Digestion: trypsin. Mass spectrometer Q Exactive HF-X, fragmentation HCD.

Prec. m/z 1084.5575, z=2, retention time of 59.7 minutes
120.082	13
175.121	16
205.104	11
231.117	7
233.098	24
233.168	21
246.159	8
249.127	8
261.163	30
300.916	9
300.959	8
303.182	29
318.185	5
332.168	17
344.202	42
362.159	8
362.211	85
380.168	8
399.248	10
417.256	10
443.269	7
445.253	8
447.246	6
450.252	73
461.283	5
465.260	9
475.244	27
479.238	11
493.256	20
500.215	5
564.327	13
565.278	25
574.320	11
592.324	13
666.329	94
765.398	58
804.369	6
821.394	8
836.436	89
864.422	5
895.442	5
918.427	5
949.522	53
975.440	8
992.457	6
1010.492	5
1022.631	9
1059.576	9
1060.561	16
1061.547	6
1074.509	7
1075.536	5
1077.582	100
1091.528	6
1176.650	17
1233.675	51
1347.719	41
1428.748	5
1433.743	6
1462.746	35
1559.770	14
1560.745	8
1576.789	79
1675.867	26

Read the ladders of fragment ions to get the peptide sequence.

The 2+ precursor ion, m/z 1084.5575, has neutral mass 2167.100 Da.

y series from the C-terminal end, starting value H2O + H+ (19.018):
y1 175.121: +156.103 = R
y2 246.159: +71.038 = A
y3 303.182: +57.023 = G
y4 450.252: +147.070 = F
y5 565.278: +115.026 = D
y6 666.329: +101.051 = T
y7 765.398: +99.069 = V
y8 836.436: +71.038 = A
y9 949.522: +113.086 = L/I
y10 1077.582: +128.060 = Q
y11 1176.650: +99.068 = V
y12 1233.675: +57.025 = G
y13 1347.719: +114.044 = N
y14 1462.746: +115.027 = D
y15 1576.789: +114.043 = N
y16 1675.867: +99.078 = V
Delta mass, final y ion to intact peptide (MH+): 492.24 = a gap that this step does not resolve

Here is the b series, read from the N-terminus and starting from a proton (1.007):
b2 261.163: +260.156 = a gap consistent with F + L/I
b3 362.211: +101.048 = T
b4 493.256: +131.045 = M
b5 592.324: +99.068 = V
b7 821.394: +229.070 = a gap consistent with D + N
b9 992.457: +171.063 = a gap consistent with G + N
b10 1091.528: +99.071 = V

Sequence with mass gaps: {260.156}TMVNDNGVQLAVTDFGAR. Leu and Ile weigh the same, so both are written L.

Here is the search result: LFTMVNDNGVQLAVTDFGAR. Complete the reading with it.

LF accounts for the 260.156 gap (calc. 260.152).
Peptide mass: 2167.073 Da (calculated).

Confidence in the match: firm
Ion assignments:
mz,ion
175.121,y1
246.159,y2
303.182,y3
450.252,y4
565.278,y5
666.329,y6
765.398,y7
836.436,y8
949.522,y9
1077.582,y10
1176.650,y11
1233.675,y12
1347.719,y13
1462.746,y14
1576.789,y15
1675.867,y16
261.163,b2
362.211,b3
493.256,b4
592.324,b5
821.394,b7
992.457,b9
1091.528,b10
1059.576,y10-H2O
1060.561,y10-NH3
1559.770,y15-NH3
895.442,y17-NH3(2+)
344.202,b3-H2O
475.244,b4-H2O
804.369,b7-NH3
975.440,b9-NH3
1074.509,b10-NH3
233.168,a2
465.260,a4
564.327,a5
205.104,internal-TM-CO
231.117,internal-MV
233.098,internal-TM
249.127,internal-FT
332.168,internal-TMV
362.159,internal-FTM-H2O
380.168,internal-FTM
479.238,internal-FTMV
120.082,imm. F